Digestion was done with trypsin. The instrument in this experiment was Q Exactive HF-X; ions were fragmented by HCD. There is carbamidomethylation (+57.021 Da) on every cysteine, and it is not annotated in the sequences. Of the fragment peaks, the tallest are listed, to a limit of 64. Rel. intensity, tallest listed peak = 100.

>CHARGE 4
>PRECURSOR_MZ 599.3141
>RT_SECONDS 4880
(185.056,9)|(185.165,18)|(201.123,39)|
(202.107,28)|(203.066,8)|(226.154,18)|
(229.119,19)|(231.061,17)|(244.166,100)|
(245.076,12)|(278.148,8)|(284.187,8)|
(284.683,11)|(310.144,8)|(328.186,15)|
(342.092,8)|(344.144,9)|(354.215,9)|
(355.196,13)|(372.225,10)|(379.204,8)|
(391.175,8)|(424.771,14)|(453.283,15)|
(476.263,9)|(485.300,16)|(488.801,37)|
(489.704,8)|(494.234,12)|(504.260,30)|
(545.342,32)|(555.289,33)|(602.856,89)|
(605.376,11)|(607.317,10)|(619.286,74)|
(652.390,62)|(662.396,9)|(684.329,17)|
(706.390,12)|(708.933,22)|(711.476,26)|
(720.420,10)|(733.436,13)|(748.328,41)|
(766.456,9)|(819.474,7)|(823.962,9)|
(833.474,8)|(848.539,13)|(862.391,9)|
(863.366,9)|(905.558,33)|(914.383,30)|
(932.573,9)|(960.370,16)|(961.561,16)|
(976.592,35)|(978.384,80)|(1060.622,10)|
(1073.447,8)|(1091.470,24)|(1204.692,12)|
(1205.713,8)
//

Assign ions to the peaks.
244.17 is y(2) +PK, 372.23 is y(3) +Q, 711.48 is y(6) +ILL, 848.54 is y(7) +H, 424.77 is y(7)^2+, 905.56 is y(8) +G, 453.28 is y(8)^2+, 976.59 is y(9) +A, 488.80 is y(9)^2+, 545.34 is y(10)^2+ +I, 602.86 is y(11)^2+ +D, 652.39 is y(12)^2+ +V, 708.93 is y(13)^2+ +L, 823.96 is y(15)^2+ +N(deam)D, 391.18 is b(3) +M(ox)RS, 504.26 is b(4) +L, 619.29 is b(5) +D, 310.14 is b(5)^2+, 748.33 is b(6) +E, 978.38 is b(8) +N(deam)D, 1091.47 is b(9) +L, 226.15 is y(2)-H2O, 354.22 is y(3)-H2O, 355.20 is y(3)-NH3, 555.29 is b(5)-CH4SO, 684.33 is b(6)-CH4SO, 914.38 is b(8)-CH4SO, 960.37 is b(8)-H2O, 1073.45 is b(9)-H2O, 476.26 is a(4), 201.12 is int(SL), 203.07 is int(N(deam)D-CO), 229.12 is int(LD), 231.06 is int(N(deam)D), 245.08 is int(DE), 328.19 is int(DLV), 344.14 is int(N(deam)DL)

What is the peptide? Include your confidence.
{"M(ox)RSLDEN(deam)DLVDIAGHILLQPK": "very high"}

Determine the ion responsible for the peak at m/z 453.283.
The ion observed at m/z 453.283 is y(8)^2+. It represents the last 8 residues (GHILLQPK), charge 2+.

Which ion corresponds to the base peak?
The ion y(2) accounts for m/z 244.166: the last 2 residues (PK), charge 1+.